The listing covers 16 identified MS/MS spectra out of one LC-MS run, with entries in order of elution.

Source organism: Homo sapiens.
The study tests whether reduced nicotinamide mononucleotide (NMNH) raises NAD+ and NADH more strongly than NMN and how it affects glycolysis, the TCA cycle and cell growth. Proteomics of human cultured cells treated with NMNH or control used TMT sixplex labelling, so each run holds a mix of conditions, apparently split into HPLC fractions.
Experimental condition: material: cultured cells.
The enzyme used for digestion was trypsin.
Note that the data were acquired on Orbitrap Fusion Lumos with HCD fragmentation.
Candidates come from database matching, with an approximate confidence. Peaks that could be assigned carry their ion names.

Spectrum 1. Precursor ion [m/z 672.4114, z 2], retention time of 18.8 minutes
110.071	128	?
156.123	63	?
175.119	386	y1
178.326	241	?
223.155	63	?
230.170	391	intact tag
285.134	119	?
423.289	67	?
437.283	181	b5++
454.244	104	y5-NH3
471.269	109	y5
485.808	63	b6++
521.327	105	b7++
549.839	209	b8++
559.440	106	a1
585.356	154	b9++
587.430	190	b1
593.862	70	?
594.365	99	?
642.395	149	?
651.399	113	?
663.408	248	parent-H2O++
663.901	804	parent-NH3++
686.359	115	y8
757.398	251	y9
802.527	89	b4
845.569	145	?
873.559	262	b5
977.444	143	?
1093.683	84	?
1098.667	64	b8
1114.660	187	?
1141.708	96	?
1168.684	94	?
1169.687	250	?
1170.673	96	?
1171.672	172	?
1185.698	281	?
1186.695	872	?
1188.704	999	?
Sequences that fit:
* (+229.16)-K(+229.16)ASGAPAGAR (99%)

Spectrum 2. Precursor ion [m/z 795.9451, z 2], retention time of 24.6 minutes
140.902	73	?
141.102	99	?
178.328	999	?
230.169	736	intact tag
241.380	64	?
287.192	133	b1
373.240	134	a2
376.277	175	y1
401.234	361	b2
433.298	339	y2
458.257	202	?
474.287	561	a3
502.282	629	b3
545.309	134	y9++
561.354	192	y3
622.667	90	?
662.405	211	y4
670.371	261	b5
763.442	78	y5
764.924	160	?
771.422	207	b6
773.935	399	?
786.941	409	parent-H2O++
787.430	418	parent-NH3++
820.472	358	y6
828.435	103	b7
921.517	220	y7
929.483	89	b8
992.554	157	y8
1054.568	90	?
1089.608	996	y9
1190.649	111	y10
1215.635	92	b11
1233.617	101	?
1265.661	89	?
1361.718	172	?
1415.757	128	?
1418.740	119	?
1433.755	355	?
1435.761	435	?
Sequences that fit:
* (+229.16)-GNTPATGTTQGK(+229.16) (99%)

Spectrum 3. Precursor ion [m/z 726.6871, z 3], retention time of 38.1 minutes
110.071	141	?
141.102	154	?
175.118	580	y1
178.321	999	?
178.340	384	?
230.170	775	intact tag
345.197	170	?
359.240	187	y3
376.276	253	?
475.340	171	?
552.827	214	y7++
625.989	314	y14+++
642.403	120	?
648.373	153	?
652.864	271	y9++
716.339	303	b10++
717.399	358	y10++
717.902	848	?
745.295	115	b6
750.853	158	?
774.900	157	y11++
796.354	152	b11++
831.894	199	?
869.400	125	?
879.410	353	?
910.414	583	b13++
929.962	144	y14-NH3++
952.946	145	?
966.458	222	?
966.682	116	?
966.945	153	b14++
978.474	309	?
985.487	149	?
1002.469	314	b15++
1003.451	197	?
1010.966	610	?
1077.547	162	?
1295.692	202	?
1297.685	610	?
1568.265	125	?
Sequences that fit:
* (+42.01)-MEGNRDEAEK(+229.16)C(+57.02)VEIAR (99%)

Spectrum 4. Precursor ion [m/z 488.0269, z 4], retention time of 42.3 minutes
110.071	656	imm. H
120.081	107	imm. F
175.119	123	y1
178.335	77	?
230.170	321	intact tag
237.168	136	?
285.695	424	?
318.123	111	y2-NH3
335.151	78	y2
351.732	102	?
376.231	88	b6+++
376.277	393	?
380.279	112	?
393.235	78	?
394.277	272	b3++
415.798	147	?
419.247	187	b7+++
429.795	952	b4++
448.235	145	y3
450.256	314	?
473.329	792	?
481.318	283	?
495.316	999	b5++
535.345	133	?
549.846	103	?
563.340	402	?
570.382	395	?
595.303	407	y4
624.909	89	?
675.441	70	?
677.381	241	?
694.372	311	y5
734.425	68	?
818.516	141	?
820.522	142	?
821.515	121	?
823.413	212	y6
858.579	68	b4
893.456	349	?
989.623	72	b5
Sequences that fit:
* (+229.16)-K(+229.16)TVAMHEVFLC(+57.02)R (99%)
Likely also present: (+229.16)-YGINTDPPK(+229.16) [z=3] - 376.277 is y1; 450.256 is b2; 473.329 is y2; 563.340 is b3; 570.382 is y3; 677.381 is b4; 893.456 is b6

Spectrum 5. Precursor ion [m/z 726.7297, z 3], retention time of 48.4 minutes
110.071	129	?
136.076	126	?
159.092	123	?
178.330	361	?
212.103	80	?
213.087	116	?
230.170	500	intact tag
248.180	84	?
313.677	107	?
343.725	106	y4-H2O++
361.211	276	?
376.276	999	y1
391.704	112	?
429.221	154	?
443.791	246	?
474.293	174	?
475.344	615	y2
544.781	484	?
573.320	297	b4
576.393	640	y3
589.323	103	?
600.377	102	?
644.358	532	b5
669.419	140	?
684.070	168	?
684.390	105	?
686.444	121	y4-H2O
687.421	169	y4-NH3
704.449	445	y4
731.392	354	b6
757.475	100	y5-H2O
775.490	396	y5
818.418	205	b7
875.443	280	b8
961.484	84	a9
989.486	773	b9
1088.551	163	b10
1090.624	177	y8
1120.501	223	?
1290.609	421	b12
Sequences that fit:
* (+229.16)-GQGTASSGNVSDLAQTVK(+229.16) (99%)

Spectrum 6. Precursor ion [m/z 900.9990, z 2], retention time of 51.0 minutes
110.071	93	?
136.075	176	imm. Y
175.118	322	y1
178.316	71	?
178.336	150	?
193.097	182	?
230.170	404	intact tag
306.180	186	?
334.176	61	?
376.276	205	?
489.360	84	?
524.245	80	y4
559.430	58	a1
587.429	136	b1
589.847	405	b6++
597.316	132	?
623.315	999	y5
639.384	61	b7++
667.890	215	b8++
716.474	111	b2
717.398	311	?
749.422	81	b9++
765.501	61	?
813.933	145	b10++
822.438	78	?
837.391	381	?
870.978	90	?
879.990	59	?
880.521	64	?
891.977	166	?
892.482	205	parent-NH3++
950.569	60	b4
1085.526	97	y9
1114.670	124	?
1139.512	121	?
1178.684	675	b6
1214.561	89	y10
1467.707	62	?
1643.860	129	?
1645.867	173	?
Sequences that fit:
* (+229.16)-K(+229.16)EFSIDVGYER (99%)

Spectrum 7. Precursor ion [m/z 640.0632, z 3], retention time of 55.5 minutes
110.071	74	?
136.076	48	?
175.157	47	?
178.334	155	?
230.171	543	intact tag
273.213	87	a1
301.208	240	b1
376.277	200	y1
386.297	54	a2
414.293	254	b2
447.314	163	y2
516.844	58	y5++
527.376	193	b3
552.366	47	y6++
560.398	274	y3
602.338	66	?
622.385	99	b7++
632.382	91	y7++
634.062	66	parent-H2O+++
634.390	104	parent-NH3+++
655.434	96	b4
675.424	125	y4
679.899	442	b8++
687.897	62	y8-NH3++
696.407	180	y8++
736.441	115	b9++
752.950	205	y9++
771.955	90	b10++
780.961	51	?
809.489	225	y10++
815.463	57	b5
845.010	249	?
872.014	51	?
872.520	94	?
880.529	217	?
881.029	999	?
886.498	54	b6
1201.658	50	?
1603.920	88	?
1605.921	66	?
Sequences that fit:
* (+229.16)-ALIQC(+57.02)AK(+229.16)DIAK(+229.16) (99%)

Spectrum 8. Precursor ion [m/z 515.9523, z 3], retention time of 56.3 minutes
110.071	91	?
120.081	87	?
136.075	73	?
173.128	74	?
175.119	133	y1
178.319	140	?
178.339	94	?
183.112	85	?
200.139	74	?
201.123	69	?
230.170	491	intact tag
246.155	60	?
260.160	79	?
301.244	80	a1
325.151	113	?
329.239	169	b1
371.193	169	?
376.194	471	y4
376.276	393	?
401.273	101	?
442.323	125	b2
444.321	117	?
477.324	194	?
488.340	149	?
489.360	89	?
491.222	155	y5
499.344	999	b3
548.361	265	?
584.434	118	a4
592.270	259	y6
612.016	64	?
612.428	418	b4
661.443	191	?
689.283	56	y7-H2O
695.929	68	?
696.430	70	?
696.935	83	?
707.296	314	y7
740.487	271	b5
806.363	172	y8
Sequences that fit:
* (+229.16)-VLGIQVDTDGSGR (99%)

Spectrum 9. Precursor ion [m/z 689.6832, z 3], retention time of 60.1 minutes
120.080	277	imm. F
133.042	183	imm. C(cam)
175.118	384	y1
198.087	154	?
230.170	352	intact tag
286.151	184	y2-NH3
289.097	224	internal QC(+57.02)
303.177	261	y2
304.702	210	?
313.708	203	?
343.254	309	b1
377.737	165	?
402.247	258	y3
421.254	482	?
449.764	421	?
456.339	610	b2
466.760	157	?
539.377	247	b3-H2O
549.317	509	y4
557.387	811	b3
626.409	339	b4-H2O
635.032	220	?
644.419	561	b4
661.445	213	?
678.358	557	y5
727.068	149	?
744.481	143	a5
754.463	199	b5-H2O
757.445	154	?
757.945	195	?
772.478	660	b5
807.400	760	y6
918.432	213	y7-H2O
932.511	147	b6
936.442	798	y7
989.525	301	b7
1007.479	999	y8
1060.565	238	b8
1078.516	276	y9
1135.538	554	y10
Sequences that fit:
* (+229.16)-LLTSQC(+57.02)GAAEEEFVQR (99%)

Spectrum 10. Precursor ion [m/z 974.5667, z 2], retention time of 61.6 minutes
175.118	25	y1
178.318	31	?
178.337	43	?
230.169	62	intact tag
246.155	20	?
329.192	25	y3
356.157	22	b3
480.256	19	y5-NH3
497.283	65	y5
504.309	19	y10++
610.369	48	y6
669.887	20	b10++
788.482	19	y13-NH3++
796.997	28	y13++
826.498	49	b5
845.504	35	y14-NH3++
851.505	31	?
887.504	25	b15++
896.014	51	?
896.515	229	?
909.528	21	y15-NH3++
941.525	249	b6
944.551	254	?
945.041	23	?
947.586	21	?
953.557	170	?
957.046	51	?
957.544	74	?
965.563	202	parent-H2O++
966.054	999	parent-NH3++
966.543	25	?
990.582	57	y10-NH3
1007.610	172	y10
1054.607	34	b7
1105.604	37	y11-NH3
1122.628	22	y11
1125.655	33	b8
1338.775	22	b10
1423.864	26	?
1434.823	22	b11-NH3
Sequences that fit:
* (+42.01)-AQNLK(+229.16)DLAGRLPAGPR (99%)

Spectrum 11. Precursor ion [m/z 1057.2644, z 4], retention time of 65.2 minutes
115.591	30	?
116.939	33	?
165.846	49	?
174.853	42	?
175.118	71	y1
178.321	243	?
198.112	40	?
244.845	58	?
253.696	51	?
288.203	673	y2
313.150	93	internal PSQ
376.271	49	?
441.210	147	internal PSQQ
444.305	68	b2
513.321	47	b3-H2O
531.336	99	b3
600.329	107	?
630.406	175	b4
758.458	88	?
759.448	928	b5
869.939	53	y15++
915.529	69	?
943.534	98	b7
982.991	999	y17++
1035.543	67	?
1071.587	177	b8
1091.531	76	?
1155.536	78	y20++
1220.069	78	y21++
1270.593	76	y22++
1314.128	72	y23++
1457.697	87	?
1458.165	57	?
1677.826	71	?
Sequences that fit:
* (+229.16)-TLSVEPSQQLDTASTEETDPETSQPEPNRPSELDLR (90%)

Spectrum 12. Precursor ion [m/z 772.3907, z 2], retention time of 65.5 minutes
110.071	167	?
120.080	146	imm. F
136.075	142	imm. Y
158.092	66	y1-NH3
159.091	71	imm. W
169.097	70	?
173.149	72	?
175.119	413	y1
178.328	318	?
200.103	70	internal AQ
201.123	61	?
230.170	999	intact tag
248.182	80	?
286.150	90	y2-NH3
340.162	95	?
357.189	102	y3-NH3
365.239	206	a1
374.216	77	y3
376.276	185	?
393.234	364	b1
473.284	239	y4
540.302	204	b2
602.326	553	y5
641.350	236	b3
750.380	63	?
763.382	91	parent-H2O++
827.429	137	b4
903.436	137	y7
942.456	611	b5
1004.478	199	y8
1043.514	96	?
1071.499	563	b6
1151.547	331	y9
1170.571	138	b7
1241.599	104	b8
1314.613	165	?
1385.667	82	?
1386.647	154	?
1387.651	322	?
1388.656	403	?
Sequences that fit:
* (+229.16)-YFTWDEVAQR (99%)

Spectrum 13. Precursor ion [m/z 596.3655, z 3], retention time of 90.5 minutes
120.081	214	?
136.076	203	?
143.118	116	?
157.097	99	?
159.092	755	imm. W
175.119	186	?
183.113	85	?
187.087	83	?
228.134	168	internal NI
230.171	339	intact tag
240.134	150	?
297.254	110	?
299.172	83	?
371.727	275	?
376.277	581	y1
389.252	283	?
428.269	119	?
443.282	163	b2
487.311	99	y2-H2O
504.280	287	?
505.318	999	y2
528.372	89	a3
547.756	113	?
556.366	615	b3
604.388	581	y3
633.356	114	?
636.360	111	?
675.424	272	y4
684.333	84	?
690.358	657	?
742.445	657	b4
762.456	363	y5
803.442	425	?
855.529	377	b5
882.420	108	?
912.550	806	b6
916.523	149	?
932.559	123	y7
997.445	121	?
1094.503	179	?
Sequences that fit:
* (+229.16)-VNIWLGLSAVEK(+229.16) (99%)

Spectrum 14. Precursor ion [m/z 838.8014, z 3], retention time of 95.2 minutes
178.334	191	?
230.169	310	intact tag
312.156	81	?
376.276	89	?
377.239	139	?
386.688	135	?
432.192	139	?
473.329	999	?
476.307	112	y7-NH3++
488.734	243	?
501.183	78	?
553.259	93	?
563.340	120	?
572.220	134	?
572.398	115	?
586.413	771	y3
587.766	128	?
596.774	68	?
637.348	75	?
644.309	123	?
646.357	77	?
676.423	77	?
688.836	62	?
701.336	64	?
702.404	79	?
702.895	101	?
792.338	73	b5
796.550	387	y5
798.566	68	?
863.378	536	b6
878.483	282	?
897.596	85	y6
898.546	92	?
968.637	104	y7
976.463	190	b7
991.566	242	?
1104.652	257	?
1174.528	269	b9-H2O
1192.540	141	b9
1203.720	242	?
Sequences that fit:
* (+229.16)-GTDEC(+57.02)AIESIAVAATPIPK(+229.16)L (90%)

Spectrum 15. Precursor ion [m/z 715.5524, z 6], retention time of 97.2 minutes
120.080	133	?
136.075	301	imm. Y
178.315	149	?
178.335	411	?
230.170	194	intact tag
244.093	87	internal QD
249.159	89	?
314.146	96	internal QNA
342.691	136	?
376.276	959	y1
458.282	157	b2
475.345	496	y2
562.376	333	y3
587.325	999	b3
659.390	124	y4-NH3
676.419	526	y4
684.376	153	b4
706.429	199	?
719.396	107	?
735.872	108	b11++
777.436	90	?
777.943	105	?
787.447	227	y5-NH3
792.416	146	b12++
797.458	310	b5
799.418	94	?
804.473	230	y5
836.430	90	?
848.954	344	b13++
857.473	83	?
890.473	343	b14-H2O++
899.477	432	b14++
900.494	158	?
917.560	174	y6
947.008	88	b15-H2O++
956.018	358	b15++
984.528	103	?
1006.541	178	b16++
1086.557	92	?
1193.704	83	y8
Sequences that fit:
* (+229.16)-IDEPLEGSEDRIITITGTQDQIQNAQYLLQNSVK(+229.16) (99%)

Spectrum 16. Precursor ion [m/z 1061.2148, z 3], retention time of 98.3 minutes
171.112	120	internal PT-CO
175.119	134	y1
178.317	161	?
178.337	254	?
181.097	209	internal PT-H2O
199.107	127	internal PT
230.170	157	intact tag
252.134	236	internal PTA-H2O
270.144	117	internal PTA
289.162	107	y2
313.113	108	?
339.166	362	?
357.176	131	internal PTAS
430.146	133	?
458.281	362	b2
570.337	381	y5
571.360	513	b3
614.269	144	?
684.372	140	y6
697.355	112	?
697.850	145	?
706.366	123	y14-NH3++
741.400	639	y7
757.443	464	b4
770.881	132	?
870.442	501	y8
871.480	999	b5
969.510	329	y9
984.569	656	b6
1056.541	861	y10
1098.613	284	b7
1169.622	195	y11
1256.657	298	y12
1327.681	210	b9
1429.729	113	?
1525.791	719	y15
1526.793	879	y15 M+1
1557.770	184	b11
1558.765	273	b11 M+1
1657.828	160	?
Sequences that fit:
* (+229.16)-LDLWNLNNDTEVPTASISVEGNPALNR (99%)